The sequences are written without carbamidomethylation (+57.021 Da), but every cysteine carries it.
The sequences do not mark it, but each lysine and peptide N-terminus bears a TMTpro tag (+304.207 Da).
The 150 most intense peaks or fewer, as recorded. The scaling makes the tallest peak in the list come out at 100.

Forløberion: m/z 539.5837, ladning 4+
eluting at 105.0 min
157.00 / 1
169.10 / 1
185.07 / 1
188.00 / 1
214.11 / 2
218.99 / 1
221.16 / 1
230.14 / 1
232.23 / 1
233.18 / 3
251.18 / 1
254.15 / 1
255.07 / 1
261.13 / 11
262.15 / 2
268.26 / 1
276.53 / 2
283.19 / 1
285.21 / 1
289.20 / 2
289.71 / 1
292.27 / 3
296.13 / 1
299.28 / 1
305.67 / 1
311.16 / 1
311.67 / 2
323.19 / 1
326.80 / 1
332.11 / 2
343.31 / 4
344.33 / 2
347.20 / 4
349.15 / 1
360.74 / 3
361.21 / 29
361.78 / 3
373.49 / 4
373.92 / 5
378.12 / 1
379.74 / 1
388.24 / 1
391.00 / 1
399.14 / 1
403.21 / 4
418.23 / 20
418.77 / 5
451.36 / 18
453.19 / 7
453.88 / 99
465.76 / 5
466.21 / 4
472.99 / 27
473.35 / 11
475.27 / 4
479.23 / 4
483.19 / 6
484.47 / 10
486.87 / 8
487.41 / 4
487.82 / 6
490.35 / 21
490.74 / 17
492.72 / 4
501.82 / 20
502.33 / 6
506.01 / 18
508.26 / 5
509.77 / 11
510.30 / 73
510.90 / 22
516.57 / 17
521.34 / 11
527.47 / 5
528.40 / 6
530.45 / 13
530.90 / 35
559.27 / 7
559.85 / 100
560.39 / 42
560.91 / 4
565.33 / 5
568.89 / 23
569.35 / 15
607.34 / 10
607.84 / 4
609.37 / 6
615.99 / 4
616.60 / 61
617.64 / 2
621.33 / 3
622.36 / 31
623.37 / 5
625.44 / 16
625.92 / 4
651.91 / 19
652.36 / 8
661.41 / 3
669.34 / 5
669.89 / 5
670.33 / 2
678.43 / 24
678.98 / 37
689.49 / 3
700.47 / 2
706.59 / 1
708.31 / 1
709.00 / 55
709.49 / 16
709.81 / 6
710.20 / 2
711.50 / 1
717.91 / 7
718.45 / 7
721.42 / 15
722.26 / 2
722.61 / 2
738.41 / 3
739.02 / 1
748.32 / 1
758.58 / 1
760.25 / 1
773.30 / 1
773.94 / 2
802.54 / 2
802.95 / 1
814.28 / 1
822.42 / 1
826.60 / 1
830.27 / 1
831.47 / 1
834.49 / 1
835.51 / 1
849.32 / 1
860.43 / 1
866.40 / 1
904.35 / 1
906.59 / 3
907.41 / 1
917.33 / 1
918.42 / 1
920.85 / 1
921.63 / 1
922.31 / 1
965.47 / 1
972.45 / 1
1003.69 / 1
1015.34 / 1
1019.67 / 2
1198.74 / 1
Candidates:
- VAFVNALPVFIAGTK | 0.99
Modified residues: only the fixed ones | Formula: C91[13C]14H169N19[15N]4O24 | Calculated monoisotopic mass: 2154.3062 Da | Precursor mass error: -0.2 ppm | Matched intensity: 48% | Backbone bonds with an ion: 9 of 14 | Protein match: Inositol-1-phosphate synthase (KY5_4044, A0A291QBR0)
Fragment annotation: 361.21 b4^2, 418.23 b5^2, 451.36 y1, 453.88 b6^2, 475.27 b2, 510.30 b7^2, 559.85 y8-H2O^2, 568.89 y8^2, 609.37 y3, 616.60 y9-H2O^2, 622.36 b3, 623.37 b3 13C, 625.44 y9^2, 651.91 y10-H2O^2, 709.00 y11-H2O^2, 717.91 y11^2, 721.42 b4, 722.26 b4 13C, 738.41 b11^2, 906.59 b6, 907.41 b6 13C, 1019.67 b7

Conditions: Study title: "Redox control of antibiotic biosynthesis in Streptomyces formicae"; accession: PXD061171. Species of origin: Streptomyces formicae. The sample: material: whole-cell biomass; medium: SFM agar; time: 5 days growth. The digestion used trypsin. Instrument used: Orbitrap Eclipse. Fragmentation used: CID. Low-resolution MS/MS; allow 0.5 m/z on fragment masses.